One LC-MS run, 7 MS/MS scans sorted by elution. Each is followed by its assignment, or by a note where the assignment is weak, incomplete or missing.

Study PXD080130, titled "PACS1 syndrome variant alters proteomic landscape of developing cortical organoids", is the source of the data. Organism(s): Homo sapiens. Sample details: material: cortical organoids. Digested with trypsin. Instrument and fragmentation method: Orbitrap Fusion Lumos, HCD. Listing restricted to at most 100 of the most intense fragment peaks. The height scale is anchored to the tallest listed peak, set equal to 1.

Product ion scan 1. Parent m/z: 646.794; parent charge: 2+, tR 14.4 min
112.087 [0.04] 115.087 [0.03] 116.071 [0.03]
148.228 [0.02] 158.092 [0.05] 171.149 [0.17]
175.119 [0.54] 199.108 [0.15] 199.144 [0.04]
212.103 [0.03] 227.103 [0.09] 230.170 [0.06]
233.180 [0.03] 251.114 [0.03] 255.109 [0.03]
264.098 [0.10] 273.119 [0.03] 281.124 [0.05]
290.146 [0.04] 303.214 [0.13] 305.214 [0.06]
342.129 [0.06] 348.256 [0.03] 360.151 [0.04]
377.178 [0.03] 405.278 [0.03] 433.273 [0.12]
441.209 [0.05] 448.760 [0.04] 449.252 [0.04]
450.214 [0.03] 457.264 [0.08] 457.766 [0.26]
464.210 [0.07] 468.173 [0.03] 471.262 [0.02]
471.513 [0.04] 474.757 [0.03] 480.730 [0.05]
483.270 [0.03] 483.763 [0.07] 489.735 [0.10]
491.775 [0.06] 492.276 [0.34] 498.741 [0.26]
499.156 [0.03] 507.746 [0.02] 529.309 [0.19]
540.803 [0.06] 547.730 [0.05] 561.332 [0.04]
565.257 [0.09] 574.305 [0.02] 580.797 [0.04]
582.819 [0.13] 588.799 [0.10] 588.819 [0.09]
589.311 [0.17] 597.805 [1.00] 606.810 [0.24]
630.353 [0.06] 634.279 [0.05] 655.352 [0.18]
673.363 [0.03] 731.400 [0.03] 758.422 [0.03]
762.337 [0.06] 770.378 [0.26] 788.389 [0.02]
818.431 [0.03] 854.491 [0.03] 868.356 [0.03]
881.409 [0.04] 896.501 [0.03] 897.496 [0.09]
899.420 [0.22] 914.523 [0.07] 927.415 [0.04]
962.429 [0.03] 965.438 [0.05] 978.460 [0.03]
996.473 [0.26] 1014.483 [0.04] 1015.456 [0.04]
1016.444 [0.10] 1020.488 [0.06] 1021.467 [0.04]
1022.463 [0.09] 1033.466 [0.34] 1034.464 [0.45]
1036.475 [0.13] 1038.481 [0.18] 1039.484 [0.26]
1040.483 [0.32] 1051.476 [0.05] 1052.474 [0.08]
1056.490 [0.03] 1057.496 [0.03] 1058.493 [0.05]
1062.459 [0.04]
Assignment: (+304.21)-QQS(+79.97)TSSDR
Est. probability: 99%
Molecular formula: C41[13C]7H83N14[15N]2O23P | Intensity explained: 25% | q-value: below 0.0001
Explained peaks:
112.087: immonium R-NH3
158.092: y1-NH3
175.119: y1
273.119: y2-NH3
290.146: y2
305.214: tag ion
360.151: y3-NH3
377.178: y3
405.278: a1
433.273: b1
464.210: y4
561.332: b2
565.257: y5
597.805: precursor-H3PO4^2
630.353: b3-H3PO4
634.279: y6-H3PO4
731.400: b4-H3PO4
762.337: y7-H3PO4
818.431: b5-H3PO4
1020.488: b7-H3PO4

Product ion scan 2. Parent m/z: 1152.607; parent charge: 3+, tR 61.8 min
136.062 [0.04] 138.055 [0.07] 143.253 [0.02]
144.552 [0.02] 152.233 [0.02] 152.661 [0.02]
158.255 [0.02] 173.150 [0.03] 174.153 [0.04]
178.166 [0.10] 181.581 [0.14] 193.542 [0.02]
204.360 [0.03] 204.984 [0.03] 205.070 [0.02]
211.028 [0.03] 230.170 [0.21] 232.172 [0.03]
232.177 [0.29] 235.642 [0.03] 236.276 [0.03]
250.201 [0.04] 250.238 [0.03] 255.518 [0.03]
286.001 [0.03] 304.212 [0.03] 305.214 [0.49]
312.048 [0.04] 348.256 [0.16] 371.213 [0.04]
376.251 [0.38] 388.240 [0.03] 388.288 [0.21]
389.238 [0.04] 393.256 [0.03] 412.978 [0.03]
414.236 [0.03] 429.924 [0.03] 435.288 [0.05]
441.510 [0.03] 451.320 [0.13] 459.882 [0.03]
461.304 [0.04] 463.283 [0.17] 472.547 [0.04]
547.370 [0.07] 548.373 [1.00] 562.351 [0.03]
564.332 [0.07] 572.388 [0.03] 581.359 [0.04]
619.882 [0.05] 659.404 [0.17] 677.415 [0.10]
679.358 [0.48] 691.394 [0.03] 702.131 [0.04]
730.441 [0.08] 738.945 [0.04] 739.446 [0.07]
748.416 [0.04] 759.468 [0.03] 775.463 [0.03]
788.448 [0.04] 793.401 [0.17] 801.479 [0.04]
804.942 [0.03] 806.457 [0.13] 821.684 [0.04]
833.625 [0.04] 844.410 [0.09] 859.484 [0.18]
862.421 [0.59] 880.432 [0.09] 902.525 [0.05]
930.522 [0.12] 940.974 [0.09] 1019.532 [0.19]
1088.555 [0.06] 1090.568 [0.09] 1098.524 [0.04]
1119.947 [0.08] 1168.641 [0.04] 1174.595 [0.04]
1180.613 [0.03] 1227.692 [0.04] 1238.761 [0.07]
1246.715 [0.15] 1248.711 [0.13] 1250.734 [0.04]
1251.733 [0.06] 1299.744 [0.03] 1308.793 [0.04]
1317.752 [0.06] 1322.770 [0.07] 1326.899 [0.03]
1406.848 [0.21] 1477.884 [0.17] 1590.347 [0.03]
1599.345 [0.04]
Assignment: (+304.21)-ASTDNS(+79.97)PSSK(+304.21)AEDAPAK(+304.21)EEPK(+304.21)
Est. probability: 80%
Other contenders: (+304.21)-ASTDNSPS(+79.97)SK(+304.21)AEDAPAK(+304.21)EEPK(+304.21) (10%); (+304.21)-ASTDNSPSS(+79.97)K(+304.21)AEDAPAK(+304.21)EEPK(+304.21) (5%)
Same sequence; the site is what is uncertain.
Explained peaks under the best match:
305.214: tag ion
348.256: a1
376.251: b1
435.288: a2
451.320: y1
463.283: b2
548.373: y2
562.351: int(K(+304.21)E)
564.332: b3
619.882: y5^2
659.404: y3-H2O
677.415: y3
679.358: b4
691.394: int(K(+304.21)EE)
730.441: y8-H2O^2
739.446: y8^2
748.416: int(K(+304.21)AED)
775.463: int(PSSK(+304.21)A)
788.448: y4-H2O
793.401: b5
806.457: y4
859.484: int(PAK(+304.21)EE)
862.421: b6-H3PO4
940.974: b13-H3PO4^2
1119.947: precursor-H3PO4^3
1238.761: y5
1248.711: y15^2
1406.848: y7
1477.884: y8

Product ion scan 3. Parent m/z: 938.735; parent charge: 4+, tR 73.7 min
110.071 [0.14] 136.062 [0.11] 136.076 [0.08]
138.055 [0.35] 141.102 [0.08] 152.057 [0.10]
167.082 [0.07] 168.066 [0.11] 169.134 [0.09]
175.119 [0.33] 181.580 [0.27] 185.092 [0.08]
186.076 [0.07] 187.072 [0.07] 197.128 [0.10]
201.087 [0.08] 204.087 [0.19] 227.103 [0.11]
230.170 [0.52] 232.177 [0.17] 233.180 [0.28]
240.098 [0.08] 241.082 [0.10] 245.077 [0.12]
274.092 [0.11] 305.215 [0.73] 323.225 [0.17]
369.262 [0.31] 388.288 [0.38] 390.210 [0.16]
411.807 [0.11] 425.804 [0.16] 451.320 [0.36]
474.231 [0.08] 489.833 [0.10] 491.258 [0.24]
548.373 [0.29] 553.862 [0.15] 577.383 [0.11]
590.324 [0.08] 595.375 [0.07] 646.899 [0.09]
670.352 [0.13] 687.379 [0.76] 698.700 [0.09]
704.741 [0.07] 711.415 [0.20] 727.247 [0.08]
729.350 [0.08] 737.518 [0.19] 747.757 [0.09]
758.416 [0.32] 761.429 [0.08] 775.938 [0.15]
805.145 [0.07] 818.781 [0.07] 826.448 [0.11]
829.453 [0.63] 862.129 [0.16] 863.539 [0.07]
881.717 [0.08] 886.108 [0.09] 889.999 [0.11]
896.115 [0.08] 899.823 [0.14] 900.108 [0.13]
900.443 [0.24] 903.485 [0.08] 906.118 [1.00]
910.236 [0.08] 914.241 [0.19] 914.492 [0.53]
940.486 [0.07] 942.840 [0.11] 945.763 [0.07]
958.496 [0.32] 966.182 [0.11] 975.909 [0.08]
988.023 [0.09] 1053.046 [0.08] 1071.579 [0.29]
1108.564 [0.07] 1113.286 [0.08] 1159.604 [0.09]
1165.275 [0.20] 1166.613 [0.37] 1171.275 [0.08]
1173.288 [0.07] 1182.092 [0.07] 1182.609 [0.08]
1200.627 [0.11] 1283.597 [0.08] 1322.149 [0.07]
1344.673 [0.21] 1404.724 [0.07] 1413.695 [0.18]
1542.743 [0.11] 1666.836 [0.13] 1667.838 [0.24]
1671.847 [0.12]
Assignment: (+304.21)-K(+304.21)IQQGEEEEK(+304.21)ES(+79.97)SGEIEAAPVTGTGR
Est. probability: 95%
Molecular formula: C137[13C]21H263N36[15N]6O59P | Intensity explained: 42% | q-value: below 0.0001
Explained peaks:
175.119: y1
305.215: tag ion
369.262: b1^2
390.210: y4
425.804: b2^2
474.231: y5-NH3
489.833: b3^2
491.258: y5
553.862: b4^2
590.324: y6
646.899: b6^2
670.352: y7-NH3
687.379: y7
704.741: b10^3
711.415: b7^2
729.350: int(K(+304.21)ES(+79.97))
737.518: b1
747.757: b11^3
758.416: y8
775.938: b8^2
829.453: y9
914.241: precursor-H3PO4^4
914.492: precursor-H3PO4^4 13C
940.486: y10-H2O
958.496: y10
988.023: y17-H3PO4^2
1071.579: y11
1182.609: y12-H2O
1200.627: y12
1344.673: y14
1413.695: y15-H3PO4
1542.743: y16-H3PO4

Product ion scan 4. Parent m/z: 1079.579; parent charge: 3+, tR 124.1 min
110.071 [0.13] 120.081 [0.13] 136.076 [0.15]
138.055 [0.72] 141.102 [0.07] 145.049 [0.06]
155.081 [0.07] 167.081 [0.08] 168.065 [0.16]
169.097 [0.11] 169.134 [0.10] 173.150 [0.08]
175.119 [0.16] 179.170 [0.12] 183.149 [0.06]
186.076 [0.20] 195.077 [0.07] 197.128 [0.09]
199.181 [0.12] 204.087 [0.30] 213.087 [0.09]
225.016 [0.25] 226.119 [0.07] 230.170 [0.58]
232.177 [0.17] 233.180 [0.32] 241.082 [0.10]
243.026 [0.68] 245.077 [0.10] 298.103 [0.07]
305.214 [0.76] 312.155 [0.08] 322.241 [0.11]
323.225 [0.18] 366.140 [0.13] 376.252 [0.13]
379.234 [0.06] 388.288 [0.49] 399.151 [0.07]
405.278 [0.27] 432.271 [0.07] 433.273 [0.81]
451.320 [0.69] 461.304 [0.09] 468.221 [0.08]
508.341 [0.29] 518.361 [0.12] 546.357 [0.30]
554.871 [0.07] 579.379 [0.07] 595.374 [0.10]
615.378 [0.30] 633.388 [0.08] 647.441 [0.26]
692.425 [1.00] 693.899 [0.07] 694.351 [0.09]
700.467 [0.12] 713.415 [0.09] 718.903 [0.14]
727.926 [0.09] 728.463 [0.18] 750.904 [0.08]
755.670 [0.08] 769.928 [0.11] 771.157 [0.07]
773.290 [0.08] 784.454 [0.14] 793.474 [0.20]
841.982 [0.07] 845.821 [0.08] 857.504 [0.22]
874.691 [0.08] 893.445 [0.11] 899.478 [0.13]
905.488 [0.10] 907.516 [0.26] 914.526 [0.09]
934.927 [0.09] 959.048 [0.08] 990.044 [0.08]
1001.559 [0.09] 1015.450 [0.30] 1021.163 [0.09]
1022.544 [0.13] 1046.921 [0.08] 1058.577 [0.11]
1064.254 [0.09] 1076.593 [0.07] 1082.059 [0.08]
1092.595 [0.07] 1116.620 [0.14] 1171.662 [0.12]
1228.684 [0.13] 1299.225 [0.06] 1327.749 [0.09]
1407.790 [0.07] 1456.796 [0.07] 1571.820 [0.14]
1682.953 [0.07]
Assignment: (+304.21)-QLS(+79.97)LEGSGLGVEDLK(+304.21)DNTPSGK(+304.21)
Est. probability: 95%
Molecular formula: C118[13C]21H234N29[15N]6O49P | Intensity explained: 41%
Explained peaks:
305.214: tag ion
405.278: a1
433.273: b1
451.320: y1
508.341: y2
518.361: a2
546.357: b2
595.374: y3
615.378: b3-H3PO4
692.425: y4
727.926: y8^2
728.463: b4-H3PO4
793.474: y5
841.982: y10^2
857.504: b5-H3PO4
907.516: y6
914.526: b6-H3PO4
1001.559: b7-H3PO4
1022.544: y7
1046.921: precursor-H3PO4^3
1058.577: b8-H3PO4
1116.620: b16-H3PO4^2
1171.662: b9-H3PO4
1228.684: b10-H3PO4
1327.749: b11-H3PO4
1456.796: b12-H3PO4
1571.820: b13-H3PO4
1682.953: y10

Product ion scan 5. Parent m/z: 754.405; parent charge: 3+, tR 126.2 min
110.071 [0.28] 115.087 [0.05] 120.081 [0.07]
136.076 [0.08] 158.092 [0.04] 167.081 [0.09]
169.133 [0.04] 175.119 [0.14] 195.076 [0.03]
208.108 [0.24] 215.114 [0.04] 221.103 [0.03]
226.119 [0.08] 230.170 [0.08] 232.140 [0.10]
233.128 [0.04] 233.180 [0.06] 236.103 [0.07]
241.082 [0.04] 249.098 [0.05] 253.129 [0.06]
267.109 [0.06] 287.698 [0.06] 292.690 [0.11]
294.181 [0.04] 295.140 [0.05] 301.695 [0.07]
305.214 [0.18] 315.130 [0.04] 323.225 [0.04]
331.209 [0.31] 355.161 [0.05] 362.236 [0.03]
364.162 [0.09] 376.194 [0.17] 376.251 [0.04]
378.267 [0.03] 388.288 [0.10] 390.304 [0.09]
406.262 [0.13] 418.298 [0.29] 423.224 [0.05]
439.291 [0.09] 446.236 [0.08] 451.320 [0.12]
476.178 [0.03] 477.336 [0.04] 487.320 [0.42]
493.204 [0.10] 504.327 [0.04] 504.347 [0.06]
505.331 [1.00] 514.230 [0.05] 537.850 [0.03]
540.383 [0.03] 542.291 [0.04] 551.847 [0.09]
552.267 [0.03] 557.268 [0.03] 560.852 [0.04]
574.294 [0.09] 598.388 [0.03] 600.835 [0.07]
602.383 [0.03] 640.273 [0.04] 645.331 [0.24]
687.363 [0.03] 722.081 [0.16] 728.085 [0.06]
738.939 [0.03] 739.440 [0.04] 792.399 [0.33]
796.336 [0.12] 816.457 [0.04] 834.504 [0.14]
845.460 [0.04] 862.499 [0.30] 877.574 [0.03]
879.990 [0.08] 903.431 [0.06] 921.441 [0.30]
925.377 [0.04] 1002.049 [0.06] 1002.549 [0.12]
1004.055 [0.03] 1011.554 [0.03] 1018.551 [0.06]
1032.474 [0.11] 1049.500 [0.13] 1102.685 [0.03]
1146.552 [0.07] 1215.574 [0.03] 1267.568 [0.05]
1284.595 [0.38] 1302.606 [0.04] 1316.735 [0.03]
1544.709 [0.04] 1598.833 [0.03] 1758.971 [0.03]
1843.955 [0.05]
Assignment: (+304.21)-TPS(+79.97)DVK(+304.21)ELVLDNSR
Est. probability: 85%
Molecular formula: C82[13C]14H164N21[15N]4O34P | Intensity explained: 9% | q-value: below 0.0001
Explained peaks:
158.092: y1-NH3
175.119: y1
305.214: tag ion
376.194: y3
378.267: a1
406.262: b1
687.363: b4-H3PO4
738.939: y10^2
739.440: y10^2 13C
816.457: y7

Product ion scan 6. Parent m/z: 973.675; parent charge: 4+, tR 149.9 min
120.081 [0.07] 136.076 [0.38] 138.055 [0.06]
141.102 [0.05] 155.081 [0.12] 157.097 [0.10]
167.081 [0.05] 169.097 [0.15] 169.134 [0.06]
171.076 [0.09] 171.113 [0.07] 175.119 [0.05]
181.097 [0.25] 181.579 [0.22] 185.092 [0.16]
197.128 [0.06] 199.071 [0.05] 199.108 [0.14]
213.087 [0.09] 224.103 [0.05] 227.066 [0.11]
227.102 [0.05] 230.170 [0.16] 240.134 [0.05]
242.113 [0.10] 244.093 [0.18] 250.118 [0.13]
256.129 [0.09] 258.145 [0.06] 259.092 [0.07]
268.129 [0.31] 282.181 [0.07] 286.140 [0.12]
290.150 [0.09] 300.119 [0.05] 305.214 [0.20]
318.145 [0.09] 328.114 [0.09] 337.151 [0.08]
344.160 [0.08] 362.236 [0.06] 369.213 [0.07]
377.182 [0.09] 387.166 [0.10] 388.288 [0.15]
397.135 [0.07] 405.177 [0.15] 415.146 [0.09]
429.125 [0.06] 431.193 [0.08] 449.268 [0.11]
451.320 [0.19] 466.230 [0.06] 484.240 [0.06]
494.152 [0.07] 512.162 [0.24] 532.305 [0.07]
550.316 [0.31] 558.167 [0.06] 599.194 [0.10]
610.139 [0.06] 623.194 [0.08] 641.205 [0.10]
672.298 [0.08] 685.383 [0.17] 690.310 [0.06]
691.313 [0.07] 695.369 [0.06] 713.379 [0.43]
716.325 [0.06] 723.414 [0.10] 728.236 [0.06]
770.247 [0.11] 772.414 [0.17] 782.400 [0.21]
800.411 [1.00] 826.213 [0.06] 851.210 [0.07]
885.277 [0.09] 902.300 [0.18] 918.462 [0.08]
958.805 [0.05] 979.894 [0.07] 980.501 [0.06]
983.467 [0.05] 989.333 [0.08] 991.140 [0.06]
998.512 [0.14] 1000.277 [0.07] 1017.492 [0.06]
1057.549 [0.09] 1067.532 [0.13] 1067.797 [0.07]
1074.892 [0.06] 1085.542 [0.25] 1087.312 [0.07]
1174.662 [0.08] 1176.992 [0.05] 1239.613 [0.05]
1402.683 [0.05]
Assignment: (+304.21)-GSTYSPTSPGYSPTSPTYSLTSPAISPDDS(+79.97)DEEN
Est. probability: 80%
Other contenders: (+304.21)-GSTYSPTSPGYSPTSPTYSLTSPAIS(+79.97)PDDSDEEN (5%)
Same sequence; the site is what is uncertain.
Explained peaks under the best match:
136.076: immonium Y
224.103: int(SPG-H2O)
242.113: int(SPG)
244.093: y2-H2O
256.129: int(SPA)
268.129: int(SPT-H2O)
282.181: int(PAI)
286.140: int(SPT)
300.119: int(SPD)
305.214: tag ion
318.145: int(PGY)
328.114: int(PDD)
362.236: b1
369.213: int(SPAI)
405.177: int(SPGY)
415.146: int(SPDD)
449.268: b2
484.240: int(PTSPT)
532.305: b3-H2O
550.316: b3
610.139: int(PDDS(+79.97)D)
685.383: a4
695.369: b4-H2O
713.379: b4
772.414: a5
782.400: b5-H2O
800.411: b5
902.300: y8-H3PO4
980.501: b7-H2O
989.333: y9-H3PO4
998.512: b7
1000.277: y8
1057.549: a8
1067.532: b8-H2O
1085.542: b8
1087.312: y9
1239.613: b10
1402.683: b11

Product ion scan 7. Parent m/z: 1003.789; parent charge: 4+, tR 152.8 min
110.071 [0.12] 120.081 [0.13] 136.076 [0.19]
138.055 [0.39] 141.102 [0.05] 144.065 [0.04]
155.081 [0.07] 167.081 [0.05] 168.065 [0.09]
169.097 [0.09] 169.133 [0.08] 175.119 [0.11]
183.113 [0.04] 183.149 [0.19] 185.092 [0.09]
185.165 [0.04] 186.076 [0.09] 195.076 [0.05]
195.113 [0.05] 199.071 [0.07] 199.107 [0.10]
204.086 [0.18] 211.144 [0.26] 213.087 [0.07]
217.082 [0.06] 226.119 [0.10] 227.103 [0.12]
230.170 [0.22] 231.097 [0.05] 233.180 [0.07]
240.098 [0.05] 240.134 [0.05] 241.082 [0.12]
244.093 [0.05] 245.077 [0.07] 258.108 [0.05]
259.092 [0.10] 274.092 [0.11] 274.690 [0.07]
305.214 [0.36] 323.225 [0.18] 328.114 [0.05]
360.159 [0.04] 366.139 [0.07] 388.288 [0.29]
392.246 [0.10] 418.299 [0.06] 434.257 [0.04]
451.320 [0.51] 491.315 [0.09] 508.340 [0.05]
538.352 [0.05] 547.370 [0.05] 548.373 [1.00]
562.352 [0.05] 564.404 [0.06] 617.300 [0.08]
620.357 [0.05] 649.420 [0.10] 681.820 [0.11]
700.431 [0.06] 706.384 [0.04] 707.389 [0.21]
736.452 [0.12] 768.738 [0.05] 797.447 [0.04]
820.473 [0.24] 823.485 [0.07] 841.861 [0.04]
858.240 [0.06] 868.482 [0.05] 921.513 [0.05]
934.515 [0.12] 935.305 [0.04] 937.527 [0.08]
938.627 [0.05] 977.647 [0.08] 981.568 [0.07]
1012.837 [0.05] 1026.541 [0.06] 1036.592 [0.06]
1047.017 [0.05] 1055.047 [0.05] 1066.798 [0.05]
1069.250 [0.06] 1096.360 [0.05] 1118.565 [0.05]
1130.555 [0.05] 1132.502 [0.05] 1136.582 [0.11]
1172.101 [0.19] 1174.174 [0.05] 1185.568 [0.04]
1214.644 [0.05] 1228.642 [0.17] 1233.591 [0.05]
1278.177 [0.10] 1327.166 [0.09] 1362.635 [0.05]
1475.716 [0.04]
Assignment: (+304.21)-SVSEINS(+79.97)DDELSGK(+304.21)GYALVPIIVNSSTPK(+304.21)
Est. probability: 99%
Molecular formula: C155[13C]21H291N36[15N]6O60P | Intensity explained: 42%
Explained peaks:
136.076: immonium Y
274.690: y2^2
305.214: tag ion
392.246: b1
451.320: y1
491.315: b2
548.373: y2
649.420: y3
707.389: b4
736.452: y4
820.473: b5
823.485: y5
934.515: b6
937.527: y6
1026.541: b14-H3PO4^2
1036.592: y7
1055.047: b15-H3PO4^2
1118.565: b8-H3PO4
1136.582: b16-H3PO4^2
1172.101: b17-H3PO4^2
1185.568: b16^2
1228.642: b18-H3PO4^2
1233.591: b9-H3PO4
1278.177: b19-H3PO4^2
1327.166: b19^2
1362.635: b10-H3PO4
1475.716: b11-H3PO4